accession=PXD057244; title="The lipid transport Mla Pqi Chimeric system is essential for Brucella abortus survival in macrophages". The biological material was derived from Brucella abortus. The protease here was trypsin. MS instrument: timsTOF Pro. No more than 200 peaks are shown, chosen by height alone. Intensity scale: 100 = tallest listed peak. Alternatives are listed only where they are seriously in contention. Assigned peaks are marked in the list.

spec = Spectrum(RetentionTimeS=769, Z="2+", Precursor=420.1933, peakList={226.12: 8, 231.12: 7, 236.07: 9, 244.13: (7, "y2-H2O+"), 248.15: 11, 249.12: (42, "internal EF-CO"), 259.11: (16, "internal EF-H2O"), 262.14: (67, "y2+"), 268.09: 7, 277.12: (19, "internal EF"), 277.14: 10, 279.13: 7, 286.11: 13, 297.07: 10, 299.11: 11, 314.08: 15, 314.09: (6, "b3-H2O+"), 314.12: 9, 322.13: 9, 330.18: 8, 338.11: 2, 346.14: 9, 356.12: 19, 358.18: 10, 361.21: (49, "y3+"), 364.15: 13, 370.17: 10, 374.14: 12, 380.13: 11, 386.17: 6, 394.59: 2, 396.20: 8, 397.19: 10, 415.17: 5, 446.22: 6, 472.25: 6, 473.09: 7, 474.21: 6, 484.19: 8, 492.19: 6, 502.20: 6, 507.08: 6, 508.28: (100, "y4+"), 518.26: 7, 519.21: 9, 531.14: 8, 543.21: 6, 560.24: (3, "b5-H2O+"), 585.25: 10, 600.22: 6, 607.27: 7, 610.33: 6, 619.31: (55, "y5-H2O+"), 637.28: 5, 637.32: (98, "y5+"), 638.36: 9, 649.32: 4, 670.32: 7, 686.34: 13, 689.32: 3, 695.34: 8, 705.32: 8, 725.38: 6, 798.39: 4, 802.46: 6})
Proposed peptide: DSEFVDK
Estimated confidence: confident
PTMs: none
Molecular formula: C36H54N8O15
Calculated monoisotopic mass: 838.3709 Da
Explained intensity: 52%
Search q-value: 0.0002
Taxon: Brucella abortus
Observed mass: 838.372 Da
Residues the ladder does not order: D1-S2, D6-K7